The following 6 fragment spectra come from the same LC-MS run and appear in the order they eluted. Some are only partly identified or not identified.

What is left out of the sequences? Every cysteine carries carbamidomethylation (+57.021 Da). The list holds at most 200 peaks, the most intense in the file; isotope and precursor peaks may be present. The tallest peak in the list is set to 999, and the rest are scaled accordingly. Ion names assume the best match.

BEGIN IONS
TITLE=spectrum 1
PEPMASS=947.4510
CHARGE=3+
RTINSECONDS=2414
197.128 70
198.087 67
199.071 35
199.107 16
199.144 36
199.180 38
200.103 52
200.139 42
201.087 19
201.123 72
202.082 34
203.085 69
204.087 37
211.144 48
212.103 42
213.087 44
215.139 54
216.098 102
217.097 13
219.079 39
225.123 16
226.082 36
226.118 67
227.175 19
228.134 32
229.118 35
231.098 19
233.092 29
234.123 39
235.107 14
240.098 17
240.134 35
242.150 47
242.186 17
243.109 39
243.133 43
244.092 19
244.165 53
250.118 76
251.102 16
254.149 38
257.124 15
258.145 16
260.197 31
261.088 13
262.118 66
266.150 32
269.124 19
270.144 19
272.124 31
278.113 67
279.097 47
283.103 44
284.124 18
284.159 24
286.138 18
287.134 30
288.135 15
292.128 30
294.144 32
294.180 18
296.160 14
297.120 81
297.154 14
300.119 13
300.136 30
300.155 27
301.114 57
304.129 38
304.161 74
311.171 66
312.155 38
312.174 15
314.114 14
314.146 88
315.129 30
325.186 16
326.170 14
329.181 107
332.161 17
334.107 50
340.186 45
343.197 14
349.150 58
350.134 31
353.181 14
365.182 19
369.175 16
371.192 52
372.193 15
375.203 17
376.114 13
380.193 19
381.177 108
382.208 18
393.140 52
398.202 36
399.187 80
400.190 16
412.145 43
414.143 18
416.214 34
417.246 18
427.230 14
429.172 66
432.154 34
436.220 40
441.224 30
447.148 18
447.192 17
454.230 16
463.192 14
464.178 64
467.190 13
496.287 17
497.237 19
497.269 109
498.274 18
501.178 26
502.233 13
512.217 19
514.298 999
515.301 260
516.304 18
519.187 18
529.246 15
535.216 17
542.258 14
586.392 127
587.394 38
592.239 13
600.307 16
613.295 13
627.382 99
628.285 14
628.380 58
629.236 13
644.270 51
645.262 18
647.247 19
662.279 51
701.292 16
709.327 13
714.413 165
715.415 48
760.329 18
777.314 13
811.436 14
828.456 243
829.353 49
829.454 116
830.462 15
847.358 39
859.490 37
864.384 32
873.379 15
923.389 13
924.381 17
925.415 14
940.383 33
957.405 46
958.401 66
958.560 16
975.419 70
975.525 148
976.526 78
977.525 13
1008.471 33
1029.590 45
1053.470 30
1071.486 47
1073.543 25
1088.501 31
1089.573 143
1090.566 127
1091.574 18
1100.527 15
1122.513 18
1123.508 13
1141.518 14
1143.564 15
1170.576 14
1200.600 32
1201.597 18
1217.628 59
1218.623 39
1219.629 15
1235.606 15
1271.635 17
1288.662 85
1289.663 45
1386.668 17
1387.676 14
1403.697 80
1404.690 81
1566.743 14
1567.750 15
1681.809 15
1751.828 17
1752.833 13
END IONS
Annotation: y2+ 304.161 | y3+ 417.246 | y4+ 514.298 | y5+ 627.382 | y6+ 714.413 | y7+ 828.456 | y8+ 975.525 | y9+ 1089.573 | y10+ 1217.628 | y11+ 1288.662 | y12+ 1403.697 | y13+ 1566.743 | y15+ 1751.828 | b2+ 216.098 | b3+ 329.181 | b4+ 416.214 | b6+ 662.279 | b8+ 847.358 | b9+ 975.419 | b10+ 1088.501 | y2-NH3+ 287.134 | y4-H2O+ 496.287 | y4-NH3+ 497.269 | y7-NH3+ 811.436 | y10-NH3+ 1200.600 | y10-H2O++ 600.307 | y11-NH3+ 1271.635 | y12-NH3+ 1386.668 | b2-H2O+ 198.087 | b2-NH3+ 199.071 | b3-H2O+ 311.171 | b3-NH3+ 312.155 | b4-H2O+ 398.202 | b4-NH3+ 399.187 | b5-H2O+ 529.246 | b6-H2O+ 644.270 | b7-H2O+ 701.292 | b8-H2O+ 829.353 | b9-H2O+ 957.405 | b9-NH3+ 958.401 | b10-NH3+ 1071.486 | b11-H2O+ 1141.518 | AQ internal 200.103 | SL internal 201.123 | NS internal 202.082 | LP internal 211.144 | IE-CO internal 215.139 | SM internal 219.079 | IE-H2O internal 225.123 | NF-CO internal 234.123 | QI internal 242.150 | QN internal 243.109 | IE internal 243.133 | NY-CO internal 250.118 | YD-CO internal 251.102 | QQ internal 257.124 | NF internal 262.118 | NY internal 278.113 | YD internal 279.097 | DGQ internal 301.114 | GQQ internal 314.146 | DAQ internal 315.129 | LSM internal 332.161 | SMD internal 334.107 | PIE internal 340.186 | ANY internal 349.150 | YDA internal 350.134 | NYD internal 393.140 | GQQI internal 427.230 | DGQQ internal 429.172 | MDGQ internal 432.154 | LSMD internal 447.192 | NFNS internal 463.192 | ANYD internal 464.178 | b3-H2O+ M+1 312.174 | b4-NH3+ M+1 400.190 | y4-NH3+ M+1 498.274 | y4+ M+1 515.301 | y4+ M+2 516.304 | y5+ M+1 628.380 | y6+ M+1 715.415 | y7+ M+1 829.454 | y7+ M+2 830.462 | y8+ M+1 976.526 | y8+ M+2 977.525 | y10-NH3+ M+1 1201.597 | y10+ M+1 1218.623 | y10+ M+2 1219.629 | y11+ M+1 1289.663 | y12-NH3+ M+1 1387.676 | y12+ M+1 1404.690 | y13+ M+1 1567.750 | y15+ M+1 1752.833
Candidates:
  QSLSMDGQQIANYDAQNFNSLPIER at M+1 (confidence 50%)
  QSLSMDGQQIANYDAQNFNSLPLER at M+1 (confidence 50%)
The I/L forms fit the peaks equally well.

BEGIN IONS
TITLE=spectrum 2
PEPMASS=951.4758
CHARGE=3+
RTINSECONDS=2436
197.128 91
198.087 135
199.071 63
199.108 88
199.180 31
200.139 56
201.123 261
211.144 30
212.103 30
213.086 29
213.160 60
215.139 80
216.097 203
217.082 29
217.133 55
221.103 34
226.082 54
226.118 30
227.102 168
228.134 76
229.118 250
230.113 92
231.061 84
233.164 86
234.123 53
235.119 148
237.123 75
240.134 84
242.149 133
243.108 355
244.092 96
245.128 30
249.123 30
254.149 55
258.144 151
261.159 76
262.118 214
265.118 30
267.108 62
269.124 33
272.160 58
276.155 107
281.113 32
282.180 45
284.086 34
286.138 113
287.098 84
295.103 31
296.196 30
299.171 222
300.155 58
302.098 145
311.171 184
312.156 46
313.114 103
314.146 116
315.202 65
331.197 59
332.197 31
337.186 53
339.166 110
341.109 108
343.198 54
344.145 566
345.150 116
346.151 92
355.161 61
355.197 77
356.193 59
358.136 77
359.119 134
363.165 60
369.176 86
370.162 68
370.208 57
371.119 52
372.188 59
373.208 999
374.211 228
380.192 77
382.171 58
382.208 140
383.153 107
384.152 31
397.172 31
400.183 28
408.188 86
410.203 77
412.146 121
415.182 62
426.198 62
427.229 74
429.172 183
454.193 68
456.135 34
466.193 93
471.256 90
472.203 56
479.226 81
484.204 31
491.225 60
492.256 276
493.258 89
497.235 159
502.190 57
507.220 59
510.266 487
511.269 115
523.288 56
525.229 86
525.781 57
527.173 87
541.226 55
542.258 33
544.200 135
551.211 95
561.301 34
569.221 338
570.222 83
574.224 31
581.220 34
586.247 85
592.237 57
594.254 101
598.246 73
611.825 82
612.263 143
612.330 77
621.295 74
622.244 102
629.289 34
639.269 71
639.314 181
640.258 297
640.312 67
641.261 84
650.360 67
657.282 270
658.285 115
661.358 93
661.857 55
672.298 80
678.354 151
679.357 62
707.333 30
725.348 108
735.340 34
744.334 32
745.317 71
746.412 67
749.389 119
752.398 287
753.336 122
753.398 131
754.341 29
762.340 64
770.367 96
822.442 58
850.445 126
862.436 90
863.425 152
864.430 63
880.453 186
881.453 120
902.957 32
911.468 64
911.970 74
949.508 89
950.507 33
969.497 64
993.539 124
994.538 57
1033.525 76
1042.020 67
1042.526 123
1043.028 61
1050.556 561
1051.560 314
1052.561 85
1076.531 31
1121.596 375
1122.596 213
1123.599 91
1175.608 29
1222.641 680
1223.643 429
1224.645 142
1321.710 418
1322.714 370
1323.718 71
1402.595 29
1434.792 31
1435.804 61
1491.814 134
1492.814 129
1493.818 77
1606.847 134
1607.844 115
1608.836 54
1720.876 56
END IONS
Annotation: y2+ 276.155 | y3+ 373.208 | y4+ 510.266 | y5+ 639.314 | y6+ 752.398 | y7+ 880.453 | y8+ 993.539 | y9+ 1050.556 | y9++ 525.781 | y10+ 1121.596 | y10++ 561.301 | y11+ 1222.641 | y11++ 611.825 | y12+ 1321.710 | y12++ 661.358 | y13+ 1434.792 | y14+ 1491.814 | y14++ 746.412 | y15+ 1606.847 | y16+ 1720.876 | y17++ 911.468 | y19++ 1042.020 | b2+ 229.118 | b3+ 344.145 | b4+ 415.182 | b5+ 472.203 | b6+ 586.247 | b7+ 657.282 | b8+ 770.367 | y2-H2O+ 258.144 | y3-H2O+ 355.197 | y4-H2O+ 492.256 | y5-H2O+ 621.295 | y7-H2O+ 862.436 | y7-NH3+ 863.425 | y9-NH3+ 1033.525 | y17-NH3++ 902.957 | b4-H2O+ 397.172 | b5-H2O+ 454.193 | b6-NH3+ 569.221 | b7-H2O+ 639.269 | b7-NH3+ 640.258 | b8-NH3+ 753.336 | a2+ 201.123 | a7+ 629.289 | NT-H2O internal 198.087 | PE-CO internal 199.108 | TAG-H2O internal 212.103 | IV internal 213.160 | NT internal 216.097 | PE internal 227.102 | TAG internal 230.113 | DD internal 231.061 | LF-CO internal 233.164 | FN-CO internal 234.123 | HP internal 235.119 | LQ internal 242.149 | AGN internal 243.108 | DAG internal 244.092 | VTA-H2O internal 254.149 | LF internal 261.159 | FN internal 262.118 | EH internal 267.108 | VTA internal 272.160 | N(deam)GI internal 286.138 | NN(deam)G internal 287.098 | NAL internal 299.171 | DDA internal 302.098 | AGNA internal 314.146 | ALF internal 332.197 | TAGL internal 343.198 | GNAL internal 356.193 | DAGN internal 358.136 | DDAG internal 359.119 | FNT internal 363.165 | AGLQ internal 370.208 | IEH internal 380.192 | NN(deam)GI internal 400.183 | b3+ M+1 345.150 | y3+ M+1 374.211 | y4-H2O+ M+1 493.258 | y4+ M+1 511.269 | b6-NH3+ M+1 570.222 | y11++ M+1 612.330 | y5+ M+1 640.312 | b7-NH3+ M+1 641.261 | b7+ M+1 658.285 | y12++ M+1 661.857 | y6+ M+1 753.398 | b8-NH3+ M+1 754.341 | y7-NH3+ M+1 864.430 | y7+ M+1 881.453 | y17++ M+1 911.970 | y8+ M+1 994.538 | y19++ M+1 1042.526 | y19++ M+2 1043.028 | y9+ M+1 1051.560 | y9+ M+2 1052.561 | y10+ M+1 1122.596 | y10+ M+2 1123.599 | y11+ M+1 1223.643 | y11+ M+2 1224.645 | y12+ M+1 1322.714 | y12+ M+2 1323.718 | y14+ M+1 1492.814 | y14+ M+2 1493.818 | y15+ M+1 1607.844 | y15+ M+2 1608.836
Candidates:
  LDDAGNALFNTNN(deam)GIVTAGLQIEHPEK (confidence 95%)
Modifications: deamidation on N13
Formula: C123H194N34O44

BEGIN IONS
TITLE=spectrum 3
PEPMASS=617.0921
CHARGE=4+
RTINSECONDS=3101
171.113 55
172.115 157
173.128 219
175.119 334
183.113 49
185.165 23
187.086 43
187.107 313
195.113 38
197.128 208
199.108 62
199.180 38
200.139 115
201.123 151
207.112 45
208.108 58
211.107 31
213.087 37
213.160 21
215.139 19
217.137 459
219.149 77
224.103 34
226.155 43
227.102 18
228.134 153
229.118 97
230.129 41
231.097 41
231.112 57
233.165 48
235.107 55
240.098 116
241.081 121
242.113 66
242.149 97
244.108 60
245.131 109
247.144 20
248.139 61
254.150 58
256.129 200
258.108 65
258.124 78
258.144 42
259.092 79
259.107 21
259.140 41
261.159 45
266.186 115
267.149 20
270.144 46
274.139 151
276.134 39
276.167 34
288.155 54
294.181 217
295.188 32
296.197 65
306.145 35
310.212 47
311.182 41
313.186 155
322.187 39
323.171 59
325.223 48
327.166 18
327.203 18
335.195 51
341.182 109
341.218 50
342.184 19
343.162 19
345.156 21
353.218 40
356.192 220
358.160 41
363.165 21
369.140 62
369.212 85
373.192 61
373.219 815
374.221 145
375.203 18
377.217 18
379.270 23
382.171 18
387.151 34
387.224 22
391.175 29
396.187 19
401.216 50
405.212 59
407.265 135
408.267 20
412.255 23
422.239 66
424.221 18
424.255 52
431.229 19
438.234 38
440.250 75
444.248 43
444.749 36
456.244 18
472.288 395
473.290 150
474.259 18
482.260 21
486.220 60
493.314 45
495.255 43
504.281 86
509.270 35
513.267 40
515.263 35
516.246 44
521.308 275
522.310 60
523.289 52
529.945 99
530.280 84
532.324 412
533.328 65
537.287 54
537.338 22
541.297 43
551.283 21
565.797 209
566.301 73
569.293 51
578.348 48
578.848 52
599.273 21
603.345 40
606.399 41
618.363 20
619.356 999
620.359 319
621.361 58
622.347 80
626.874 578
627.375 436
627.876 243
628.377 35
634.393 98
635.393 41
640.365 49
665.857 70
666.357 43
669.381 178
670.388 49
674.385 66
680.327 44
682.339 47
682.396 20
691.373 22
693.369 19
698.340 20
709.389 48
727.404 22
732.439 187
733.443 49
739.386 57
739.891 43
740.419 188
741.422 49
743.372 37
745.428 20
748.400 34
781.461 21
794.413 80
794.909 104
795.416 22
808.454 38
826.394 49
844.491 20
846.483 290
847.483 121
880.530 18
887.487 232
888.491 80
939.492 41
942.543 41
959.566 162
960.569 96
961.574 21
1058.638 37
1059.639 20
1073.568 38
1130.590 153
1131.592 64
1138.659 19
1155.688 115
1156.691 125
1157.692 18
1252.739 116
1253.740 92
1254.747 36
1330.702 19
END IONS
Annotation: y1+ 175.119 | y2+ 276.167 | y3+ 373.219 | y4+ 472.288 | y5+ 619.356 | y6+ 732.439 | y7+ 846.483 | y8+ 959.566 | y9+ 1058.638 | y10+ 1155.688 | y10++ 578.348 | y11+ 1252.739 | y11++ 626.874 | b2+ 187.107 | b3+ 274.139 | b4+ 387.224 | b5+ 474.259 | b8+ 727.404 | y2-NH3+ 259.140 | y3-NH3+ 356.192 | y4-NH3++ 228.134 | y8-NH3+ 942.543 | y9-NH3++ 521.308 | y10-NH3+ 1138.659 | y12-NH3++ 682.396 | b3-H2O+ 256.129 | b4-H2O+ 369.212 | b5-H2O+ 456.244 | b6-H2O+ 513.267 | b8-H2O+ 709.389 | b9-H2O+ 808.454 | PT-CO internal 171.113 | SI-CO internal 173.128 | SI-H2O internal 183.113 | VL-CO internal 185.165 | PP internal 195.113 | PV internal 197.128 | PT internal 199.108 | SI internal 201.123 | VE-H2O internal 211.107 | VL internal 213.160 | FV-CO internal 219.149 | SGP-H2O internal 224.103 | VE internal 229.118 | EE-CO internal 231.097 | IF-CO internal 233.165 | EQ-H2O internal 240.098 | EE-H2O internal 241.081 | SGP internal 242.113 | FV internal 247.144 | GPV internal 254.150 | EQ internal 258.108 | ISG internal 258.144 | EE internal 259.092 | IF internal 261.159 | SIS-H2O internal 270.144 | SIS internal 288.155 | PPV internal 294.181 | PVV internal 296.197 | PVL internal 310.212 | QPP internal 323.171 | VLN internal 327.203 | SGPV internal 341.182 | LNI internal 341.218 | GPVV internal 353.218 | VEE internal 358.160 | EEQ-H2O internal 369.140 | NIF internal 375.203 | EEQ internal 387.151 | PPVL internal 407.265 | QPPV internal 422.239 | PVLN internal 424.255 | VEEQ internal 486.220 | PVLNI internal 537.338 | PPVLNI internal 634.393 | PVVEEQ internal 682.339 | SGPV internal M+1 342.184 | y3+ M+1 374.221 | PPVL internal M+1 408.267 | y4+ M+1 473.290 | y10++ M+1 578.848 | y5+ M+1 620.359 | y5+ M+2 621.361 | y11++ M+1 627.375 | y11++ M+2 627.876 | y11++ M+3 628.377 | PPVLNI internal M+1 635.393 | y6+ M+1 733.443 | y7+ M+1 847.483 | y8+ M+1 960.569 | y8+ M+2 961.574 | y9+ M+1 1059.639 | y10+ M+1 1156.691 | y10+ M+2 1157.692 | y11+ M+1 1253.740 | y11+ M+2 1254.747
Candidates:
  SVSISGPVVEEQPPVLNIFVPTR at M+1 (confidence 95%)
Modifications: none
Formula: C112H182N28O34

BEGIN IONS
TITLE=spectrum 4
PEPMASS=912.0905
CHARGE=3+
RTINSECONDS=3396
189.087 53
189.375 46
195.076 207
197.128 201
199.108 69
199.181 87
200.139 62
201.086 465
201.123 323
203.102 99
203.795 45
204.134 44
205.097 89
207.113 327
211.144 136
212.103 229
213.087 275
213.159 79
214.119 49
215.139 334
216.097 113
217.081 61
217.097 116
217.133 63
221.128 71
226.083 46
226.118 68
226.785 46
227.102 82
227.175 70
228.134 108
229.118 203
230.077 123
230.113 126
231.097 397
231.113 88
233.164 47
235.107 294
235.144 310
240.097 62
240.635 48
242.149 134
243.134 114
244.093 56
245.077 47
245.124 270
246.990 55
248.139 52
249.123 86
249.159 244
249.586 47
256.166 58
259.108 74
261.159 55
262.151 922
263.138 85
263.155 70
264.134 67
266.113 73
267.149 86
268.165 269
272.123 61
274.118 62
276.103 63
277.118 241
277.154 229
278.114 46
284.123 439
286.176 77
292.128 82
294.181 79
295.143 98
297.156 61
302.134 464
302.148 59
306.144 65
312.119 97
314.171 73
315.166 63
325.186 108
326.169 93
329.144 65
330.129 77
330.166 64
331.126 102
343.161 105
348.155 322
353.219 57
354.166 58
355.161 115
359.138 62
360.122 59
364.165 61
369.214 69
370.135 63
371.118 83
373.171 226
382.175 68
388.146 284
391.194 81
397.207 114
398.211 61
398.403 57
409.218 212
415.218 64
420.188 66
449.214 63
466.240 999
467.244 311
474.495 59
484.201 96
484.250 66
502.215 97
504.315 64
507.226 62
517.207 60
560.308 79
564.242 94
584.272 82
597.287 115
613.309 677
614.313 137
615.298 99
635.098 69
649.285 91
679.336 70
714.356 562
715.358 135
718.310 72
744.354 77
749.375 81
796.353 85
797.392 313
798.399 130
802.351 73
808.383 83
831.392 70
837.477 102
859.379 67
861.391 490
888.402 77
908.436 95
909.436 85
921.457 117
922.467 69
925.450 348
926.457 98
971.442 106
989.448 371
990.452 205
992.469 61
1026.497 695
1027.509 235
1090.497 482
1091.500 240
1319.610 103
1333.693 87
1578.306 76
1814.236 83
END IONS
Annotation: y2+ 262.151 | y3+ 409.218 | y4+ 466.240 | y5+ 613.309 | y6+ 714.356 | y7+ 861.391 | y8+ 989.448 | y9+ 1090.497 | b3+ 286.176 | b4+ 415.218 | b6+ 615.298 | y2-NH3+ 245.124 | y4-NH3+ 449.214 | y7-CH4SO+ 797.392 | y8-CH4SO+ 925.450 | y8-H2O+ 971.442 | y9-CH4SO+ 1026.497 | b3-H2O+ 268.165 | b4-H2O+ 397.207 | b6-H2O+ 597.287 | b7-H2O+ 744.354 | SFG-H2O internal 274.118 | ATE-H2O internal 284.123 | SFG internal 292.128 | ATE internal 302.134 | FGT internal 306.144 | EAE-H2O internal 312.119 | EAE internal 330.129 | DLT internal 330.166 | TND internal 331.126 | NDL internal 343.161 | AEF internal 348.155 | FFS-H2O internal 364.165 | ATEA internal 373.171 | FFS internal 382.175 | GTND internal 388.146 | FGTN internal 420.188 | y2+ M+1 263.155 | b4-H2O+ M+1 398.211 | y4+ M+1 467.244 | y5+ M+1 614.313 | y6+ M+1 715.358 | y7-CH4SO+ M+1 798.399 | y8-CH4SO+ M+1 926.457 | y8+ M+1 990.452 | y9-CH4SO+ M+1 1027.509 | y9+ M+1 1091.500
Candidates:
  IATEAEFFSFGTNDLTQM(ox)TFGFSR at M+1 (confidence 75%)
  IATEAEFFSFGTN(deam)DLTQM(ox)TFGFSR (confidence 10%)
A deamidated peptide is hard to tell from a heavier isotope of the unmodified one.

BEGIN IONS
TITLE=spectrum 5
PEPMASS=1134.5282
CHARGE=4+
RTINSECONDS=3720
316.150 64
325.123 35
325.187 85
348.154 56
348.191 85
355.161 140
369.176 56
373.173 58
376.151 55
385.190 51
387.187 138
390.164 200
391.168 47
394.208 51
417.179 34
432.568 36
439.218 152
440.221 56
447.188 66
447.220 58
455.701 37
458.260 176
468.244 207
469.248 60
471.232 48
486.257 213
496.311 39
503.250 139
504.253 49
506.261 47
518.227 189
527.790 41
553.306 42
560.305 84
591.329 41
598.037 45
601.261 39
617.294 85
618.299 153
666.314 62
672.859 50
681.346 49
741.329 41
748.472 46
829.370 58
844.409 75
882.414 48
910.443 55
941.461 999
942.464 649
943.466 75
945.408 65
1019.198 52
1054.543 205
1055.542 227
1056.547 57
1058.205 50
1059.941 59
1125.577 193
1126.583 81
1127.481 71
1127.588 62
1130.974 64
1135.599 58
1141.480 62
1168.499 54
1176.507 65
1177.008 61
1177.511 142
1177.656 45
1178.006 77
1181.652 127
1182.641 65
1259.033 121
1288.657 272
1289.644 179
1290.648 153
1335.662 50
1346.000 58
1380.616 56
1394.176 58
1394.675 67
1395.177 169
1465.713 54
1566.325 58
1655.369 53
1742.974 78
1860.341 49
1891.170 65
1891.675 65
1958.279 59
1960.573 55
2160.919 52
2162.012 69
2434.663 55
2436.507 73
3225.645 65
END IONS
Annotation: y3+ 439.218 | y5+ 681.346 | y6+ 844.409 | y7+ 941.461 | y7++ 471.232 | y8+ 1054.543 | y9+ 1125.577 | y10+ 1288.657 | b4+ 373.173 | b5+ 486.257 | b6+ 617.294 | b4-H2O+ 355.161 | b5-H2O+ 468.244 | a5+ 458.260 | DSL internal 316.150 | PQV internal 325.187 | AYL internal 348.191 | PDY internal 376.151 | PYE internal 390.164 | YLY internal 440.221 | DSLM internal 447.188 | IPYE internal 503.250 | PYELY internal 666.314 | PYE internal M+1 391.168 | b5-H2O+ M+1 469.248 | IPYE internal M+1 504.253 | b6+ M+1 618.299 | y7+ M+1 942.464 | y7+ M+2 943.466 | y8+ M+1 1055.542 | y8+ M+2 1056.547 | y9+ M+1 1126.583 | y9+ M+2 1127.588
Candidates:
  AVDSLMPGTPQVCVFDNAFHSTM(ox)PDYAYLYAIPYELYEK at M+3 (confidence 60%)
  AVDSLMPGTPQVCVFDN(deam)AFHSTM(ox)PDYAYLYAIPYELYEK at M+2 (confidence 15%)
  AVDSLMP(ox)GTPQVCVFDNAFHSTMPDYAYLYAIPYELYEK at M+3 (confidence 5%)
  AVDSLMPGTPQ(deam)VCVFDNAFHSTM(ox)PDYAYLYAIPYELYEK at M+2 (confidence 5%)

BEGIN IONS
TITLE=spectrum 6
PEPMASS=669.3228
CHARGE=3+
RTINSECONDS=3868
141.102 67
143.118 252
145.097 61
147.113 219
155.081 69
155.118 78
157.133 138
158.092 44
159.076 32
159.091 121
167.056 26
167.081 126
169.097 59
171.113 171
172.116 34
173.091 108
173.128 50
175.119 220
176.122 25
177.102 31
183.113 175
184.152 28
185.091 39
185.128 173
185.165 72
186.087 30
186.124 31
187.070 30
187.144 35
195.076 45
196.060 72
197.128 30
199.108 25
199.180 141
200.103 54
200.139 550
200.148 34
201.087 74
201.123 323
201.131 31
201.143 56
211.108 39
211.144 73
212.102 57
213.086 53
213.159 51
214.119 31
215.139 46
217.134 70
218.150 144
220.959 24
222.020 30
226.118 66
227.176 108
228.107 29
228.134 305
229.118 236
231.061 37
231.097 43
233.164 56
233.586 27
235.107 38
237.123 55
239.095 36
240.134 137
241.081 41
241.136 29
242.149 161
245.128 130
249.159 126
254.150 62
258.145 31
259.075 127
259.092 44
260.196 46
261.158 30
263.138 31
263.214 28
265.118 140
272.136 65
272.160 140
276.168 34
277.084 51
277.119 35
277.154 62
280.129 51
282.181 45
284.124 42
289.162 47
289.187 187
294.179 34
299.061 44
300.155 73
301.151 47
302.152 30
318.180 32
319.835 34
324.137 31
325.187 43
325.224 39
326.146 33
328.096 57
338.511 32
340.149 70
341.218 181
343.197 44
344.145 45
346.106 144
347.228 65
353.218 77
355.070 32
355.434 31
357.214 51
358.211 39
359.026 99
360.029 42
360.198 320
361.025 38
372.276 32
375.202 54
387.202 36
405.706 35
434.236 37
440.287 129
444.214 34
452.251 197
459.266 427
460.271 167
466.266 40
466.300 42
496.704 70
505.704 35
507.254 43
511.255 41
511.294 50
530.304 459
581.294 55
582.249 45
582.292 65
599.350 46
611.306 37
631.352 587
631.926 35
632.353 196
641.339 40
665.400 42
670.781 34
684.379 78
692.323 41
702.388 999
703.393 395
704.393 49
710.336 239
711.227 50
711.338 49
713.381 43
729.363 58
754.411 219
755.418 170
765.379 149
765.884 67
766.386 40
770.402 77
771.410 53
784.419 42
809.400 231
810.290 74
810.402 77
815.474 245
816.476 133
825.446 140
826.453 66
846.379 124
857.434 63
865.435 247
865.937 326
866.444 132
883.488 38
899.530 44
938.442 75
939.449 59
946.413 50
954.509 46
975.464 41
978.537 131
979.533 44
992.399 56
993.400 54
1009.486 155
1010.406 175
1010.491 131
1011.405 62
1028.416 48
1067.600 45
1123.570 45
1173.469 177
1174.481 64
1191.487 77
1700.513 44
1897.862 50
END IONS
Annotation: y1+ 175.119 | y2+ 289.162 | y3+ 360.198 | y4+ 459.266 | y5+ 530.304 | y6+ 631.352 | y7+ 702.388 | y8+ 815.474 | y9+ 978.537 | y14++ 765.379 | y16++ 865.435 | b2+ 277.084 | b9+ 1028.416 | b10+ 1191.487 | y1-NH3+ 158.092 | y2-NH3+ 272.136 | y7-H2O+ 684.379 | b2-CH4SO+ 213.086 | b2-H2O+ 259.075 | b3-H2O+ 346.106 | b6-H2O+ 711.227 | b7-H2O+ 810.290 | b9-H2O+ 1010.406 | b10-H2O+ 1173.469 | AVA internal 242.149 | TAV-H2O internal 254.150 | TAV internal 272.160 | ATAV internal 343.197 | IATA internal 357.214 | y1+ M+1 176.122 | y4+ M+1 460.271 | y6+ M+1 632.353 | y7+ M+1 703.393 | y7+ M+2 704.393 | y14++ M+1 765.884 | y14++ M+2 766.386 | y8+ M+1 816.476 | y16++ M+1 865.937 | y16++ M+2 866.444 | y9+ M+1 979.533 | b9-H2O+ M+1 1011.405 | b10-H2O+ M+1 1174.481
Candidates:
  EM(ox)SLDDVVTYIATAVANR and a sodium ion in place of a proton (+21.982 Da), position not fixed by the fragments (confidence 90%)

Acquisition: Digest: trypsin. Run on Q Exactive, fragmented with HCD.